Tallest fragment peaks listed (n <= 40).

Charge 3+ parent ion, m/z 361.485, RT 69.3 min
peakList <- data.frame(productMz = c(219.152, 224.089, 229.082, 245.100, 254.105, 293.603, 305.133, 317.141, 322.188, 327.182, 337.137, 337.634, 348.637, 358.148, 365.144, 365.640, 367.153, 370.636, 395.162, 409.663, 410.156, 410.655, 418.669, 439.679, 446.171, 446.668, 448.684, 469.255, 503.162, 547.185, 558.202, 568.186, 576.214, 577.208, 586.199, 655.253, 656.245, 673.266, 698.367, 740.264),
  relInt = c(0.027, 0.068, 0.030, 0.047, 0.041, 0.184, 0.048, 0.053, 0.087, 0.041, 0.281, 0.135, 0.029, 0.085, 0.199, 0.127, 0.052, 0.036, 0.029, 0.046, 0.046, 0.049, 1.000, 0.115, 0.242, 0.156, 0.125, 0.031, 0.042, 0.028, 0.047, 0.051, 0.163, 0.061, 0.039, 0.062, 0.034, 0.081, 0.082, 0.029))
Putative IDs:
  WYPEFFR and a calcium ion in place of two protons (+37.947 Da), position not fixed by the fragments (40%)
Precursor neutral mass: 1081.433 Da
What each peak is:
322.188	y(2)
358.148	y(5)-H2O++
367.153	y(5)++
439.679	y(6)-H2O++
448.684	y(6)++
469.255	y(3)

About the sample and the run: Sample details: organism: Escherichia coli prey with Bdellovibrio bacteriovorus predator; strain: B. bacteriovorus HD100 Δbd0875 on E. coli S17-1; material: empty bdelloplasts enriched by Percoll gradient; genotype: predator deletion of bd0875 (MIDAS adhesin). Proteolysis: trypsin. Fragmentation by HCD; spectra measured on Q Exactive.